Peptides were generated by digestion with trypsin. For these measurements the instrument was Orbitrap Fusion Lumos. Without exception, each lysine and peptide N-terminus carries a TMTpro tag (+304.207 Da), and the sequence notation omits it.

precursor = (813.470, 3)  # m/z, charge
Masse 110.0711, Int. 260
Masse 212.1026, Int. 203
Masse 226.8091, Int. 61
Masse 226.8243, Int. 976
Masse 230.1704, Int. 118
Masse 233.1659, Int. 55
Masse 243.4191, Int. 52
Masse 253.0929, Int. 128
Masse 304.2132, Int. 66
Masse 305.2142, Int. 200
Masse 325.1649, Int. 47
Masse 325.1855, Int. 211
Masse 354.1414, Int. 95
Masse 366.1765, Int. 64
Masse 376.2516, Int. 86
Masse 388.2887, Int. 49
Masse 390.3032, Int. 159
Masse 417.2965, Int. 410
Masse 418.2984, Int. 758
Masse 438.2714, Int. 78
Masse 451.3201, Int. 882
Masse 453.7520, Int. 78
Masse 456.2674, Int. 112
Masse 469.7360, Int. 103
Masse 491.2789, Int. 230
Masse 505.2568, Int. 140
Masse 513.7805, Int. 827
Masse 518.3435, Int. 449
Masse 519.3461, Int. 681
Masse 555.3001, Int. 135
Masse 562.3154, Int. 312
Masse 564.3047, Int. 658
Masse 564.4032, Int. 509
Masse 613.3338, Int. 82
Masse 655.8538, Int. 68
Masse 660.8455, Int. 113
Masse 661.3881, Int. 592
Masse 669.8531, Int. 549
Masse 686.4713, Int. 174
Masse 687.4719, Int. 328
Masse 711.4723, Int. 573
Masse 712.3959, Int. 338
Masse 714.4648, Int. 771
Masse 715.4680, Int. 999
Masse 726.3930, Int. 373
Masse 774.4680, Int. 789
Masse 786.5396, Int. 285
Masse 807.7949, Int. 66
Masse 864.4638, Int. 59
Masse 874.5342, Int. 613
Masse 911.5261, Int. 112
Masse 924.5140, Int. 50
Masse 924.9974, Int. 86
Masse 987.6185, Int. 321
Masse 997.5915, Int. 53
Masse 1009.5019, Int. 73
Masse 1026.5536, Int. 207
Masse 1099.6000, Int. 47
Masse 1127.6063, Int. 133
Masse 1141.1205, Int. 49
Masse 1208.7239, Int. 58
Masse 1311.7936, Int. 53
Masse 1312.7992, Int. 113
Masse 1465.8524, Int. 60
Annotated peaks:
* 110.0711 = imm(H)
* 212.1026 = internal-PN
* 253.0929 = internal-HD
* 305.2142 = intact tag
* 325.1855 = internal-PNI
* 354.1414 = internal-HDT
* 366.1765 = internal-LHD
* 376.2516 = b1
* 438.2714 = internal-PNIL
* 451.3201 = y1
* 456.2674 = b6(2+)
* 491.2789 = b2
* 513.7805 = b7(2+)
* 555.3001 = b8-H2O(2+)
* 562.3154 = b3
* 564.3047 = b8(2+)
* 564.4032 = y2
* 660.8455 = b10-H2O(2+)
* 661.3881 = b4
* 669.8531 = b10(2+)
* 711.4723 = y3
* 726.3930 = b11(2+)
* 774.4680 = b5
* 807.7949 = prec-NH3(3+)
* 864.4638 = b13(2+)
* 874.5342 = y4
* 911.5261 = b6
* 987.6185 = y5
* 1026.5536 = b7
* 1099.6000 = a8
* 1127.6063 = b8
* 1311.7936 = y8
Best candidate: ADAVLHDTPNILYFIK 0.99
PTMs: only the fixed ones; Calculated mass: 2437.3866 Da; Matched intensity: 55%; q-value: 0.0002; Residues the ladder does not order: P9-N10